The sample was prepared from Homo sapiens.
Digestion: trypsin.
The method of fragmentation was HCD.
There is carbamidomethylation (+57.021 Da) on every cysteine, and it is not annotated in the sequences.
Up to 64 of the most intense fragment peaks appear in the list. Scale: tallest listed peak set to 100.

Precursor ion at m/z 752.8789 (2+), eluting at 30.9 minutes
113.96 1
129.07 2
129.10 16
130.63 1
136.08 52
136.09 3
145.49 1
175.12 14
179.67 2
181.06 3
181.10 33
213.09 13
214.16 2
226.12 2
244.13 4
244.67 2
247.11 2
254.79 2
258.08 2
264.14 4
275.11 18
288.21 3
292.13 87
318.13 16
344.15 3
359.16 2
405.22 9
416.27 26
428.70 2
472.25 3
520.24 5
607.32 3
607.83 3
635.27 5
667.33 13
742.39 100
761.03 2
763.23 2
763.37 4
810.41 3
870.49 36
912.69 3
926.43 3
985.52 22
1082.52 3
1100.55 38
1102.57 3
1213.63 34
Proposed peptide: YQIDDKPNN[Deamidated]QIR
Estimated confidence: 0.85
Runners-up: YQIDDKPN[Deamidated]NQIR 0.10
The peaks do not settle the modification site.
Theoretical neutral mass: 1503.7318 Da
Precursor mass error: +7.6 ppm
Bond coverage: 8 of 11
Observed mass: 1503.743 Da
Order not fixed by the main ion series: Y1-Q2, P7-N9
Assignments, assuming the first: 136.08 = immonium Y, 175.12 = y1, 244.13 = internal DK, 264.14 = a2, 275.11 = b2-NH3, 288.21 = y2, 292.13 = b2, 344.15 = internal IDD, 359.16 = internal DDK, 405.22 = b3, 416.27 = y3, 472.25 = internal IDDK, 607.32 = y10(2+), 607.83 = y10(2+) M+1, 635.27 = b5, 742.39 = y6, 763.37 = b6, 870.49 = y7, 985.52 = y8, 1100.55 = y9, 1213.63 = y10